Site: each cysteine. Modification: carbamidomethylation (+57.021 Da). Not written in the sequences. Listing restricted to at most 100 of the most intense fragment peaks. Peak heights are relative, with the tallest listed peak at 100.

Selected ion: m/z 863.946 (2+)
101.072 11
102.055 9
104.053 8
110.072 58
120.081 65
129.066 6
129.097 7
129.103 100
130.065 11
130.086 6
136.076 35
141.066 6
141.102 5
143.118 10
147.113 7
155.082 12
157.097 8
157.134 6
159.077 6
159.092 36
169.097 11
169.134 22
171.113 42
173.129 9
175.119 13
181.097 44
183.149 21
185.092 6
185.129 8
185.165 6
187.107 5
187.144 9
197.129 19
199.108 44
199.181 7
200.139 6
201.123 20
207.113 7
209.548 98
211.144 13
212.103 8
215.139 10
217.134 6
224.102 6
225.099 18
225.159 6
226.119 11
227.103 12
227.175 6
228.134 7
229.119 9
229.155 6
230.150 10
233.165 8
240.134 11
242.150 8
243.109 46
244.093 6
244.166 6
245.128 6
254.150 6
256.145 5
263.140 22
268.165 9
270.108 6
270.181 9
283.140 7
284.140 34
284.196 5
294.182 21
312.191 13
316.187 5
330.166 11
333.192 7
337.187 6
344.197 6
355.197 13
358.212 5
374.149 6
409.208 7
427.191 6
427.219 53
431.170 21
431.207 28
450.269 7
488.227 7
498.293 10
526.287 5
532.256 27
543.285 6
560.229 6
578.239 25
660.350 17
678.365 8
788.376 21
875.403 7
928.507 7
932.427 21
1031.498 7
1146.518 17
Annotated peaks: imm. M at 104.053 | imm. H at 110.072 | imm. F at 120.081 | a2 at 129.103 | b2 at 157.097 | y2-H2O at 225.099 | y2 at 243.109 | GLP internal at 268.165 | b3 at 270.181 | LPT-H2O internal at 294.182 | LPT internal at 312.191 | TID internal at 330.166 | GSPI internal at 355.197 | PIF internal at 358.212 | y3 at 374.149 | PTID internal at 427.219 | y4 at 431.170 | b5-H2O at 450.269 | PTIDV internal at 526.287 | y5-H2O at 560.229 | y5 at 578.239 | y7 at 788.376 | y8 at 875.403 | y9 at 932.427 | y10 at 1031.498 | y11 at 1146.518
Best candidate: VGLPTIDVGSPIFGMHS - 99%
Elemental formula: C78H123N19O23S | Calculated monoisotopic mass: 1725.8760 Da | Share of listed intensity explained: 38% | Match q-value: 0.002 | Termini: one end was not made by the enzyme | Order not shown by the fragments: V1-G2, P4-I6, P11-I12, H16-S17

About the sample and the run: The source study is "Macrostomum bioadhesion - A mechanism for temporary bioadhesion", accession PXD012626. Organism(s): Macrostomum lignano. The sample: strain: DV1. The protease used was trypsin. Instrument used: Q Exactive. Fragmentation used: HCD.